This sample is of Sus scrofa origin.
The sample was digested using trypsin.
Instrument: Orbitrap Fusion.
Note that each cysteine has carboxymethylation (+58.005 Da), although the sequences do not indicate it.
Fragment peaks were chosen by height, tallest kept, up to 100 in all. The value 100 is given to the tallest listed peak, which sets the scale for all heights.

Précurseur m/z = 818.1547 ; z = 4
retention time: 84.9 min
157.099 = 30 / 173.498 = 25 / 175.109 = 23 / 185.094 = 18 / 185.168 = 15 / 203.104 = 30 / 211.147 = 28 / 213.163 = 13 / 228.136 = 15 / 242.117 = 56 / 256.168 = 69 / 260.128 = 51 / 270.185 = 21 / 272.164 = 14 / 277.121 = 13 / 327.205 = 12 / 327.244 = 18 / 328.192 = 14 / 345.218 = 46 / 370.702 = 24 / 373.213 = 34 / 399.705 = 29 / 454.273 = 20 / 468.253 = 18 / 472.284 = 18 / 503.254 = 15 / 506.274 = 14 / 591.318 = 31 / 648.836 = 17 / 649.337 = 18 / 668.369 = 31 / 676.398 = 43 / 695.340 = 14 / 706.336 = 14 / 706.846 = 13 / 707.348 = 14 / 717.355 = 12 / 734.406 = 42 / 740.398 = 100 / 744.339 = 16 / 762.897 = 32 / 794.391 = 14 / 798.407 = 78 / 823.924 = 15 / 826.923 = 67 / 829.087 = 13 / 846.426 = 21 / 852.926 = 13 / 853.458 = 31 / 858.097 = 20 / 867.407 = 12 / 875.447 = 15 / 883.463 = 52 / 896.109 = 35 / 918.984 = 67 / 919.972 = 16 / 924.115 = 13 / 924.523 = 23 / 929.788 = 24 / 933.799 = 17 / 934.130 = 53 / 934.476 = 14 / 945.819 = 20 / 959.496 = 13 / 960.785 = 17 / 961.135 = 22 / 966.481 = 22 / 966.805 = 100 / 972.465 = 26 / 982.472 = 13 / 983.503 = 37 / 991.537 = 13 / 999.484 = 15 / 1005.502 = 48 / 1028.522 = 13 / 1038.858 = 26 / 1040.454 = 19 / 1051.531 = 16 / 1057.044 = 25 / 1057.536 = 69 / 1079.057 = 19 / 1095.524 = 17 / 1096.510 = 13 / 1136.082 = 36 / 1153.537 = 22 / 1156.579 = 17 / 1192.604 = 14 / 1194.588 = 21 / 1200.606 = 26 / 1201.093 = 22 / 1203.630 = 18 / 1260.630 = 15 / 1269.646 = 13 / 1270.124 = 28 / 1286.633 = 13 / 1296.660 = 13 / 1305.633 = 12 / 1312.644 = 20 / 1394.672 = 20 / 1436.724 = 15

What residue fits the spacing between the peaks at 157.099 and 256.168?
The separation is 99.069, consistent with valine (V) at residue mass 99.068.

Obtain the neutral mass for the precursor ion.
Subtract 1.00728 from the m/z and multiply the result by 4: 3268.590 Da.

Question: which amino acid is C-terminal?
The residue is lysine (K).

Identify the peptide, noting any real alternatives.
- VGVVQYSHEGTFEAIQLDDERIDSLSSFK, probability 99%

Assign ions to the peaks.
ion	m/z
b2+	157.099
b3+	256.168
int. VVQ	327.205
y4+	468.253
y10++	591.318
y11++	648.836
y11++ M+1	649.337
y6+	668.369
y12++	706.336
b13++	717.355
y13++	762.897
y14++	826.923
y22+++	846.426
y23+++	875.447
y15++	883.463
y16++	918.984
y24+++	929.788
y25+++	972.465
b9-NH3+	982.472
y17++	983.503
y26+++	1005.502
y18++	1057.044
y28+++	1057.536
y20++	1136.082
y21++	1200.606
y22-NH3++	1260.630
b12-H2O+	1286.633
y11+	1296.660
y23++	1312.644
y12-NH3+	1394.672
b26-NH3++	1436.724

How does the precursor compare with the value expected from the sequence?
Theoretical m/z = 818.1545, thus error = +0.3 ppm.

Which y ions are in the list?
y4, y6, y10, y11, y12, y13, y14, y15, y16, y17, y18, y20, y21, y22, y23, y24, y25, y26 and y28.